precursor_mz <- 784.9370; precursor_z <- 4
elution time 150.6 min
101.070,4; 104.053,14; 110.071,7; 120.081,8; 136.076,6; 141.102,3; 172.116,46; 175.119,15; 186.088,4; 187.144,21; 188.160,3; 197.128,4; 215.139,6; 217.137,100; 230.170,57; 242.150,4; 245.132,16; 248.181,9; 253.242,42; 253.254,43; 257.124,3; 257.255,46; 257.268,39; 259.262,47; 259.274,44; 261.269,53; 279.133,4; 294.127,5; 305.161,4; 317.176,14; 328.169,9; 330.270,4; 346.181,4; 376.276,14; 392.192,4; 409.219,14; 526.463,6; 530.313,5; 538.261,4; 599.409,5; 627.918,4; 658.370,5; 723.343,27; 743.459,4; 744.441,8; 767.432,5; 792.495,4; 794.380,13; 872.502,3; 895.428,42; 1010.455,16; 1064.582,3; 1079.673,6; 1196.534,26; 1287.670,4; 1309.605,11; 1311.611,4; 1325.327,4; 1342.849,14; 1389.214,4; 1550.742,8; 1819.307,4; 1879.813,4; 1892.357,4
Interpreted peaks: y1 +R 175.119, y3 +SF 409.219, y4 +E 538.261, y6 +GQ 723.343, y7 +A 794.380, y8 +T 895.428, y9 +D 1010.455, y10 +W 1196.534, b2 +MI 245.132, b3 +T 346.181, y2-NH3 305.161, y3-NH3 392.192, b3-H2O 328.169, a2 217.137, int AGQ 257.124, int DGK[TMT6plex] 530.313, int K[TMT6plex]QI 599.409, int DGK[TMT6plex]Q 658.370, imm. Q 101.070, imm. M 104.053, imm. F 120.081, intact tag 230.170
First choice: MITIDGK[TMT6plex]QIK[TMT6plex]LQIWDTAGQESFR
Conf.: 0.99
Also possible: none found
Mods: a TMT 6/10/11-plex tag on K7 and a TMT 6/10/11-plex tag on K10 | Formula: C135[13C]8H232N34[15N]2O40S | Share of listed intensity explained: 41% | Bonds covered: 10 of 22 | Protein: Beta-galactosidase (MGAL_10B090828, A0A8B6G6H2) | Residues: 596-618 | Observed mass: 3135.719 Da

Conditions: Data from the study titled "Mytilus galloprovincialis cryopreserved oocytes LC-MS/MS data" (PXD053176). The sample was sourced from Mytilus galloprovincialis. Experimental condition: material: oocytes; multiplexed conditions: seawater control, DMSO 1.5 M, ethylene glycol 1.5 M, each cryoprotectant with flash freezing or monitored slow freezing; fraction: 8. The peptides come from proteins digested with trypsin. Instrument | LTQ Orbitrap Elite.